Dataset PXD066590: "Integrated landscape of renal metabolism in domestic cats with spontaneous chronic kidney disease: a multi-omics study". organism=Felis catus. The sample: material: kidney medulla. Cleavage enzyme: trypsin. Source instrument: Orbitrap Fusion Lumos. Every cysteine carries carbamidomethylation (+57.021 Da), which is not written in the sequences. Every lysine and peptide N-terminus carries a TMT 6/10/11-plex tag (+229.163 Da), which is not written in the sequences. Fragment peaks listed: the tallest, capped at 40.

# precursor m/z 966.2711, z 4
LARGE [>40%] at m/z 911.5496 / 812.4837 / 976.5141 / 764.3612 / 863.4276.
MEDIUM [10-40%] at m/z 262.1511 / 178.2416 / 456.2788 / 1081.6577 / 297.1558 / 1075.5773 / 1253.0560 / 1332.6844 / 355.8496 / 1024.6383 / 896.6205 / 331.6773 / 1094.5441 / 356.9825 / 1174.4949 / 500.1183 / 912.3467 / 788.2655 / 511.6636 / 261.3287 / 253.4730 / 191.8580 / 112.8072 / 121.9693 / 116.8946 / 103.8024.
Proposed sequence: QLGNLGVLGITAPAQYGGSGLGYLEQVLVMEEISR (very likely)
Molecular formula: C169[13C]4H282N43[15N]O53S | Precursor error: +0.1 ppm | Explained intensity: 53% | Bonds covered: 10 of 34 | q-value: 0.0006 | Protein: Isovaleryl-CoA dehydrogenase, mitochondrial (IVD, A0ABI7Y7Z3) | Organism: Felis catus | Measured neutral mass: 3861.055 Da
Identified fragments: y2 (262.15), y6 (764.36), y7 (863.43), y8 (976.51), y9 (1075.58), y11 (1332.68), b6 (812.48), b7 (911.55), b8 (1024.64), b9 (1081.66), internal PAQ (297.16)